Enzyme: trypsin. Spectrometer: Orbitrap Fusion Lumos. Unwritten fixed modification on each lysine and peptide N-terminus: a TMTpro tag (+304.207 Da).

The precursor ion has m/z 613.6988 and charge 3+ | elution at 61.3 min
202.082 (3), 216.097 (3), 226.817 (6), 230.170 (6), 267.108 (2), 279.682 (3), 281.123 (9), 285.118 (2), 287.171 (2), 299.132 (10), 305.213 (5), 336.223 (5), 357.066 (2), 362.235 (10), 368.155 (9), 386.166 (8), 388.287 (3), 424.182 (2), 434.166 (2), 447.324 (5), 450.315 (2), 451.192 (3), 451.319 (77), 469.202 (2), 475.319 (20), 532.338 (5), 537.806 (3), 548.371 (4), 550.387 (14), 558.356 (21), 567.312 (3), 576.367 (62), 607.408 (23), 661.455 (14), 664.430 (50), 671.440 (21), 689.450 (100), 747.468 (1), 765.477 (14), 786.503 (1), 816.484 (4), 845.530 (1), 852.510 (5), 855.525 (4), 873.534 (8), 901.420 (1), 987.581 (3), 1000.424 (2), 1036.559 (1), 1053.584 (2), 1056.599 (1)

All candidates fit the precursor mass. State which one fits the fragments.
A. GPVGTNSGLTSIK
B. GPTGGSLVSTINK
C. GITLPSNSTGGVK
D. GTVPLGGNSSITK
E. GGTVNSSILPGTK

C - GITLPSNSTGGVK. b and y ions matched to peaks: 3 for A, 2 for B, 14 for C, 2 for D and 2 for E.

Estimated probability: 99%
Labelled peaks: {"y1+": 451.319, "y2+": 550.387, "y3+": 607.408, "y4+": 664.430, "y5+": 765.477, "y6+": 852.510, "y8+": 1053.584, "b1+": 362.235, "b2+": 475.319, "b3+": 576.367, "b4+": 689.450, "b5+": 786.503, "b6+": 873.534, "b7+": 987.581, "y5-H2O+": 747.468, "y8-NH3+": 1036.559, "y9-NH3++": 567.312, "b3-H2O+": 558.356, "b4-H2O+": 671.440, "b6-H2O+": 855.525, "b8-H2O+": 1056.599, "a2+": 447.324, "a3+": 548.371, "a4+": 661.455, "SN internal": 202.082, "TGG internal": 216.097, "PSN-H2O internal": 281.123, "PSN internal": 299.132, "PSNS internal": 386.166, "tag ion": 305.213}